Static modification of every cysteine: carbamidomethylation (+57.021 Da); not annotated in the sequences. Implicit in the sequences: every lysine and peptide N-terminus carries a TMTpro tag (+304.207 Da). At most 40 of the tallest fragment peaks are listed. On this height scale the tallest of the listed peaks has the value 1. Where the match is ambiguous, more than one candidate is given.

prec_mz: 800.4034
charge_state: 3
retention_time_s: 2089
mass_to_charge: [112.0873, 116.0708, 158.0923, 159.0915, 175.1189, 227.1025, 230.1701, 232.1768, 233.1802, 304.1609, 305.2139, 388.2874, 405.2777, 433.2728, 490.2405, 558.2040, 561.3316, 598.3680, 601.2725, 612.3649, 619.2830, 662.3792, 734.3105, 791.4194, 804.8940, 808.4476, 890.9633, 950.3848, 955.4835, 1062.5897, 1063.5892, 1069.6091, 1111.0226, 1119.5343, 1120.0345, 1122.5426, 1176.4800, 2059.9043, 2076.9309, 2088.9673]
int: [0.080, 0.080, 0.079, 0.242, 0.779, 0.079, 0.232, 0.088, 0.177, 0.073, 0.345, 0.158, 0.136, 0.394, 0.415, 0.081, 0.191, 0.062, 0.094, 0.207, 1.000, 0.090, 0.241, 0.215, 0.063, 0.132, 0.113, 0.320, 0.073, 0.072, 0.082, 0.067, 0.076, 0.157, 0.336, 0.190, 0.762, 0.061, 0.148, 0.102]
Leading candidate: QQTEKPESEDEWER (near certain)
Molecular formula: C90[13C]14H161N23[15N]4O37
Monoisotopic mass: 2398.1898 Da
Error: -0.6 ppm
Share of listed intensity explained: 73%
Backbone bonds with an ion: 11 of 13
Observed mass: 2398.188 Da
Stretches of unproven order: P6-E7, S8-E9
Interpreted peaks: {"112.0873": "imm(R-NH3)", "158.0923": "y1-NH3", "159.0915": "imm(W)", "175.1189": "y1", "227.1025": "int PE", "304.1609": "y2", "305.2139": "tag ion", "405.2777": "a1", "433.2728": "b1", "490.2405": "y3", "558.2040": "int PESED", "561.3316": "b2", "601.2725": "y4-H2O", "612.3649": "b5 2+", "619.2830": "y4", "662.3792": "b3", "734.3105": "y5", "791.4194": "b4", "804.8940": "y10 2+", "890.9633": "b10 2+", "950.3848": "y7", "955.4835": "b11 2+", "1176.4800": "y9"}

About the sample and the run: The origin of the sample is Homo sapiens. Sample details: strain: HEK293; material: cells; fraction: 2. Cleaved with trypsin. Mass spectrometer: Q Exactive. Fragmentation method: HCD.